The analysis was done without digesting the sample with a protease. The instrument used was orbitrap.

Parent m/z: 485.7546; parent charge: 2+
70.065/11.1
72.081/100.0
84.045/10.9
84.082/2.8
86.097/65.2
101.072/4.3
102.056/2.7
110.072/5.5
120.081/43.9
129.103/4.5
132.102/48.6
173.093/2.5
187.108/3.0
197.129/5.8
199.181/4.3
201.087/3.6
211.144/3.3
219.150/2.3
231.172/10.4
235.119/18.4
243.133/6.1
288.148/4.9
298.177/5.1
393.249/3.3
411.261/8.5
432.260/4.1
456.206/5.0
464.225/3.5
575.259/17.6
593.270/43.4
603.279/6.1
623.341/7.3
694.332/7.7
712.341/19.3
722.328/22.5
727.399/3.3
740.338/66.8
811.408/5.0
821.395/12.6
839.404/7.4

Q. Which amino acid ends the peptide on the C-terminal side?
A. Leucine or isoleucine (L/I)

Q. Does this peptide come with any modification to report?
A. No, none.

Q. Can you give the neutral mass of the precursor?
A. That works out to 969.495 Da: (m/z − 1.00728) × 2.

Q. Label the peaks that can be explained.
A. 132.102 -> y1 +L | 231.172 -> y2 +V | 235.119 -> b2 +HP | 464.225 -> b5 +ASA | 593.270 -> b6 +E | 740.338 -> b7 +F | 839.404 -> b8 +V | 288.148 -> b3-H2O | 575.259 -> b6-H2O | 722.328 -> b7-H2O | 821.395 -> b8-H2O | 712.341 -> a7 | 811.408 -> a8 | 173.093 -> AE-CO internal | 201.087 -> AE internal | 603.279 -> PASAEF internal | 70.065 -> P immonium | 72.081 -> V immonium | 84.045 -> E-H2O immonium | 86.097 -> L/I immonium | 102.056 -> E immonium | 110.072 -> H immonium | 120.081 -> F immonium

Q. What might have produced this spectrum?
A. {"HPASAEFVL": "99%"}

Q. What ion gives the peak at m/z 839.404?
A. m/z: 839.404 | Ion: b8 | Description: the first 8 residues (HPASAEFV), charge 1+

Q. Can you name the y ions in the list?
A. y1 and y2.

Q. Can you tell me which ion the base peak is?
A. The peak at m/z 72.081 comes from V immonium, that is, the immonium ion of valine.